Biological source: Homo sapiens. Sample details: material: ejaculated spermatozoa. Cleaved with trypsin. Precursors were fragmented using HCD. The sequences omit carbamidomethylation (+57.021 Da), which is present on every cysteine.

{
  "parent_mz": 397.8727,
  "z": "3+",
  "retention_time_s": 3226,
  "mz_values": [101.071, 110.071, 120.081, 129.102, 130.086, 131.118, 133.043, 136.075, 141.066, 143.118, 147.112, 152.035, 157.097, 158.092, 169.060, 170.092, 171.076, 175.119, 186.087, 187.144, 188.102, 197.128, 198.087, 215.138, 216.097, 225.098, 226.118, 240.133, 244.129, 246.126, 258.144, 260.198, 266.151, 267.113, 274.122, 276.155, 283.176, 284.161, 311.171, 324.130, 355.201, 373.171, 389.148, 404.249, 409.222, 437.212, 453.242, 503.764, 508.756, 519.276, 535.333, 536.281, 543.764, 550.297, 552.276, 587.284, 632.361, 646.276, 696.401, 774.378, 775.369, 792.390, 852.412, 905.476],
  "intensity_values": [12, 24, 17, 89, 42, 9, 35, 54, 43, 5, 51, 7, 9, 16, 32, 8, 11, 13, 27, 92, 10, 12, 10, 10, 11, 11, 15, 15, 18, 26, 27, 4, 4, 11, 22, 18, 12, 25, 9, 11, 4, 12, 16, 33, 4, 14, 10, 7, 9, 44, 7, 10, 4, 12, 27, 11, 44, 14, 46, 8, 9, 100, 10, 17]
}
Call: ANTLCIDKEK
Posterior probability: 99%
Next best: none found
Error: -0.2 ppm; Intensity explained: 49%; Bonds covered: 8 of 9; Protein's organism: Homo sapiens; Residues whose order the peaks leave open: A1-N2
Peak assignments:
ion	m/z
y1	147.112
y2	276.155
y3	404.249
y4	519.276
y5	632.361
y6	792.390
y7	905.476
y7 2+	453.242
y8 2+	503.764
b2	186.087
y1-H2O	129.102
y1-NH3	130.086
y2-H2O	258.144
y6-H2O	774.378
y6-NH3	775.369
y9-NH3 2+	552.276
b2-NH3	169.060
a2	158.092
DKE internal	373.171
CID internal	389.148
imm. C(cam)	133.043